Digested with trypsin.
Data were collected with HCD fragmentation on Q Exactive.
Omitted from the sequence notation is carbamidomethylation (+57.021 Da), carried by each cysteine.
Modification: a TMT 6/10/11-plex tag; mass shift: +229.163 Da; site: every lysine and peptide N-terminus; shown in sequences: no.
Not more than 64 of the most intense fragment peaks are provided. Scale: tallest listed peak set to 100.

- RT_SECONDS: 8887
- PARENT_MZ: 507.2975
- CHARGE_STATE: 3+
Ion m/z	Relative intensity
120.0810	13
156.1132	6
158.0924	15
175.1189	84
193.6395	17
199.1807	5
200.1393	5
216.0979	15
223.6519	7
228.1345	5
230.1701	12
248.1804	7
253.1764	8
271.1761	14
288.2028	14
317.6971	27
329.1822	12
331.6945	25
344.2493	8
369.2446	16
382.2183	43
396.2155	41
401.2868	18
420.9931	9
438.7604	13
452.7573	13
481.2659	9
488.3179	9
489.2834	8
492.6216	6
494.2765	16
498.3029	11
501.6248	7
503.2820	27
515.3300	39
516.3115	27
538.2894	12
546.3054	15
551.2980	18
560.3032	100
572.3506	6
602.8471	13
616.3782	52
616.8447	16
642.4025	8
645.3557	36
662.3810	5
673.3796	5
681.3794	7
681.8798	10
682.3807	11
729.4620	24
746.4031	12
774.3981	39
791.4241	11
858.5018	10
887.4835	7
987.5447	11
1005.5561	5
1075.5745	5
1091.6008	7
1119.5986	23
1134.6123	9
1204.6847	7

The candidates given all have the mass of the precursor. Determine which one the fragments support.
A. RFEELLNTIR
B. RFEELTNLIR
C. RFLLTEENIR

B = RFEELTNLIR.

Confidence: 0.99
Fragment assignments: 120.0810 is Imm-F, 158.0924 is y1-NH3+, 175.1189 is y1+, 193.6395 is b1++, 200.1393 is int. NL-CO, 216.0979 is int. TN, 228.1345 is int. NL, 230.1701 is whole tag, 271.1761 is y2-NH3+, 288.2028 is y2+, 329.1822 is int. LTN, 331.6945 is b3++, 396.2155 is b4++, 401.2868 is y3+, 452.7573 is b5++, 494.2765 is y8++, 498.3029 is y4-NH3+, 501.6248 is p-NH3+++, 503.2820 is b6++, 515.3300 is y4+, 516.3115 is b2-NH3+, 551.2980 is b7-H2O++, 560.3032 is b7++, 616.3782 is y5+, 616.8447 is b8++, 645.3557 is b3-NH3+, 662.3810 is b3+, 729.4620 is y6+, 774.3981 is b4-NH3+, 791.4241 is b4+, 858.5018 is y7+, 887.4835 is b5-NH3+, 987.5447 is y8+, 1005.5561 is b6+, 1091.6008 is a7+, 1119.5986 is b7+, 1134.6123 is y9+